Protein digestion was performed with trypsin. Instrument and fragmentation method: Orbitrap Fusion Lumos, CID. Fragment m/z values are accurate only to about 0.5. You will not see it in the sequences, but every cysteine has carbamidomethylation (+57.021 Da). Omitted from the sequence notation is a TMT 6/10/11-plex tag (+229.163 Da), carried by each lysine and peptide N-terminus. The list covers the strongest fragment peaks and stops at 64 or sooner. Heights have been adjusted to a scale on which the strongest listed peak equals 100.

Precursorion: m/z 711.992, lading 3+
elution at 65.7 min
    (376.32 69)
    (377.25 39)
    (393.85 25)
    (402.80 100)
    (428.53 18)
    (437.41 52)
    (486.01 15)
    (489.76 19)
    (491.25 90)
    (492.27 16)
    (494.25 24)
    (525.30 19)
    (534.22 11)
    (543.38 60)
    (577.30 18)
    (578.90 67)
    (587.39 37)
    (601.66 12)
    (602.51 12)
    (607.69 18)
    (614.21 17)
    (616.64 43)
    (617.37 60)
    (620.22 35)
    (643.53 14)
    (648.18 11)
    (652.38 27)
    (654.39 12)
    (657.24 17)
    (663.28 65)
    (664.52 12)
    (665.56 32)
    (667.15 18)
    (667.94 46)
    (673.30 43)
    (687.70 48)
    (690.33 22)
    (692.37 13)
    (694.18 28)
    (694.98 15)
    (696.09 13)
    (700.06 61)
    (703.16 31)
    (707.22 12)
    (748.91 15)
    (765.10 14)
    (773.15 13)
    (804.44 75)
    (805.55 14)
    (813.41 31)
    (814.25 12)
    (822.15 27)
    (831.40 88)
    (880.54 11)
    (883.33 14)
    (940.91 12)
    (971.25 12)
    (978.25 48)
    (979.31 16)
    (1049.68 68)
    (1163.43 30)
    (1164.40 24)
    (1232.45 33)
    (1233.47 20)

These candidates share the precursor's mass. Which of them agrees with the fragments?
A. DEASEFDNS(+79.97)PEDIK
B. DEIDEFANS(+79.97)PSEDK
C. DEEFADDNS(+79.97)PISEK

B

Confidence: 99%
Labelled peaks: 376.32 [y1 +K] | 491.25 [y2 +D] | 620.22 [y3 +E] | 707.22 [y4 +S] | 804.44 [y5 +P] | 402.80 [y5(2+)] | 971.25 [y6 +S(+79.97)] | 543.38 [y7(2+) +N] | 578.90 [y8(2+) +A] | 652.38 [y9(2+) +F] | 587.39 [b3 +DEI] | 1049.68 [b7] | 525.30 [b7(2+)] | 1163.43 [b8 +N] | 690.33 [y4-NH3] | 494.25 [y7-H3PO4(2+)] | 667.94 [y10-H3PO4(2+)] | 748.91 [b11-H2O(2+)] | 665.56 [b10-H3PO4(2+) or b9(2+)] | 813.41 [b12-H2O(2+) or b5-H2O] | 492.27 [y2 isotope] | 805.55 [y5 isotope] | 1164.40 [b8 isotope]